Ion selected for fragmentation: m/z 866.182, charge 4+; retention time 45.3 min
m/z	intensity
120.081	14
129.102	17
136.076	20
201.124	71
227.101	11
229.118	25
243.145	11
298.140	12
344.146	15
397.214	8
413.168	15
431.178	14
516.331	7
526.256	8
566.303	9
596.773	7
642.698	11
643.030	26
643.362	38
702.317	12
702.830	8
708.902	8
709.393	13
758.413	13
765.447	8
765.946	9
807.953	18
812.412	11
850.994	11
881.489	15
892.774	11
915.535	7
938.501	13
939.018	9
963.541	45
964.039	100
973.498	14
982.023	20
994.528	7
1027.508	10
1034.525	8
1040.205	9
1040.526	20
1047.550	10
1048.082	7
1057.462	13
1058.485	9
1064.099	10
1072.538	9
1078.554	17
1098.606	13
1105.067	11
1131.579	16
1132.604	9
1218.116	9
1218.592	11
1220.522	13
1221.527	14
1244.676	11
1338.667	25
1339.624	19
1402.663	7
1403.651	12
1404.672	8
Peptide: DLDSINKPGSPEDMSNFVTAVIHEGSFDKLAK
Reliability: confident
Competing matches: nothing close
Modifications: none
Formula: C151H237N39O52S
Cleavages seen: 16 of 31
From protein: L-glutamate gamma-semialdehyde dehydrogenase (Celly_0635, F0RB68)
Position in protein: 350-381
Taxon: Cellulophaga lytica
Precursor neutral mass: 3460.699 Da
Marked peaks: 120.081 immonium F, 129.102 y1-H2O+, 201.124 a2+, 229.118 b2+, 344.146 b3+, 413.168 b4-H2O+, 431.178 b4+, 526.256 b5-H2O+, 566.303 y10++, 758.413 y14++, 807.953 y15++, 812.412 y22+++, 881.489 y16++, 892.774 y25+++, 938.501 y17++, 973.498 y27+++, 982.023 y18++, 994.528 y9+, 1027.508 b10+, 1040.205 y29+++, 1047.550 y19++, 1078.554 y30+++, 1105.067 y20++, 1131.579 y10+, 1218.116 y22++, 1244.676 y11+, 1338.667 y25++

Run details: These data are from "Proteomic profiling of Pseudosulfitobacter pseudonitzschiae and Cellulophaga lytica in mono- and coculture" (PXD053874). The study covers Cellulophaga lytica and Pseudosulfitobacter pseudonitzschiae. Peptides were produced with trypsin as the protease. The instrument was Orbitrap Exploris 480, and the fragmentation method was HCD.